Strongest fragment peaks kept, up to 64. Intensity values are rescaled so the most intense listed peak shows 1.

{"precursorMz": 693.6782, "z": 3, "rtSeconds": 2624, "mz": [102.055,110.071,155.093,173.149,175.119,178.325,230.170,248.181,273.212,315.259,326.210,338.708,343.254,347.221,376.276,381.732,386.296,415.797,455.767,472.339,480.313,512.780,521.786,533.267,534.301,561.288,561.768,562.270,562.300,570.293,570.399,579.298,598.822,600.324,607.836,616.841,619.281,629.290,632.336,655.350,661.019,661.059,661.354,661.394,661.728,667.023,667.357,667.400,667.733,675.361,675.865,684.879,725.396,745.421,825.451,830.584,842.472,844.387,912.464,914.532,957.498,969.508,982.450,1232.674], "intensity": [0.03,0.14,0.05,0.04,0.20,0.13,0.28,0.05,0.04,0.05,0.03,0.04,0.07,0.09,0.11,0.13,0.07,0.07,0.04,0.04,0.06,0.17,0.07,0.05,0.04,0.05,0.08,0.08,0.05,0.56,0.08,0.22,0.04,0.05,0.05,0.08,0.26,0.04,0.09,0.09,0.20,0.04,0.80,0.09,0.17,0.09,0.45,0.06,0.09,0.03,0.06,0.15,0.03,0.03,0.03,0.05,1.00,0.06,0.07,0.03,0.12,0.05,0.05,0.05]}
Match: [+229.1629]-LHGRS[+79.9663]FDDPIVQTER
Confidence: almost certain
Modified residues: a TMT 6/10/11-plex tag on the N-terminus and phosphorylation on S5; Elemental formula: C84[13C]4H141N25[15N]O30P; Theoretical neutral mass: 2078.0149 Da; Error: -1.0 ppm; Backbone bonds with an ion: 9 of 14; Source protein: Heat shock 70 kDa protein 4L (Hspa4l, P48722); Position in protein: 70-84
Fragment matches:
175.119 y1
533.267 y4
632.336 y5
745.421 y6
842.472 y7
957.498 y8
343.254 b1
480.313 b2
347.221 b4^2+
561.768 b7^2+
619.281 b8^2+
825.451 y7-NH3
338.708 b4-NH3^2+
381.732 b5-H3PO4^2+
512.780 b7-H3PO4^2+
570.293 b8-H3PO4^2+
675.361 b10-H3PO4^2+
315.259 a1
661.019 prec-H3PO4^3+
102.055 Imm-E
110.071 Imm-H
230.170 intact tag
562.270 b7^2+ isotope

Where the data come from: Material from Mus musculus was analysed. Proteolysis was carried out with trypsin. MS used: Orbitrap Fusion Lumos.